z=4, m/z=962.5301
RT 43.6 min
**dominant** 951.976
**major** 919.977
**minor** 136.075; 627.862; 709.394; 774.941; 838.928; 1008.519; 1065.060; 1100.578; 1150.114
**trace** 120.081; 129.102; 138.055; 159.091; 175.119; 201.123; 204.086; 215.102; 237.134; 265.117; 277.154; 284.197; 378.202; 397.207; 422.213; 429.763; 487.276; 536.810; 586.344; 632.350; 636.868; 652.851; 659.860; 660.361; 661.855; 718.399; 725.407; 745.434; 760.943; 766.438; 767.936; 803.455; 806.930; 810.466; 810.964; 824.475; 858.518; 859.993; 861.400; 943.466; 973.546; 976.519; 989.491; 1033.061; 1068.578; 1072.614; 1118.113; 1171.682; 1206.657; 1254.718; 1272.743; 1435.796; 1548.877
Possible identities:
1) VHANPLLIDVVTYLVALIPEPSAQQLREIFNM(+15.99)AR - 0.99
Formula: C175H284N46O49S | Calculated monoisotopic mass: 3846.0866 Da | Precursor error: +1.2 ppm | Share of listed intensity explained: 90% | Backbone bonds with an ion: 17 of 33 | Protein match: Apolipoprotein B-100 (APOB, P04114) | Residues: 401-434 | Observed mass: 3846.091 Da | Residues whose order the peaks leave open: V1-H2, A3-N4, P5-L6, P19-E20, P21-A33
Annotated peaks: 175.119 = y1 | 838.928 = y14 2+ | 951.976 = y16 2+ | 1008.519 = y17 2+ | 1065.060 = y18 2+ | 1100.578 = y19 2+ | 1150.114 = y20 2+ | 1206.657 = y21 2+ | 237.134 = b2 | 422.213 = b4 | 632.350 = b6 | 745.434 = b7 | 858.518 = b8 | 429.763 = b8 2+ | 973.546 = b9 | 487.276 = b9 2+ | 1072.614 = b10 | 536.810 = b10 2+ | 1171.682 = b11 | 586.344 = b11 2+ | 636.868 = b12 2+ | 1435.796 = b13 | 718.399 = b13 2+ | 1548.877 = b14 | 774.941 = b14 2+ | 824.475 = b15 2+ | 859.993 = b16 2+ | 806.930 = y14-CH4SO 2+ | 919.977 = y16-CH4SO 2+ | 943.466 = y16-NH3 2+ | 976.519 = y17-CH4SO 2+ | 1033.061 = y18-CH4SO 2+ | 1068.578 = y19-CH4SO 2+ | 1118.113 = y20-CH4SO 2+ | 1254.718 = b12-H2O | 627.862 = b12-H2O 2+ | 709.394 = b13-H2O 2+ | 201.123 = int. VT | 215.102 = int. DV | 265.117 = int. TY | 277.154 = int. YL | 284.197 = int. LVA | 378.202 = int. TYL | 120.081 = imm(F) | 136.075 = imm(Y)

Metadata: Sample species: Homo sapiens. Conditions of this sample: material: blood plasma; clinical group: obesity; extract: undepleted plasma digest. Peptides were generated by digestion with trypsin. Method used for fragmentation: HCD.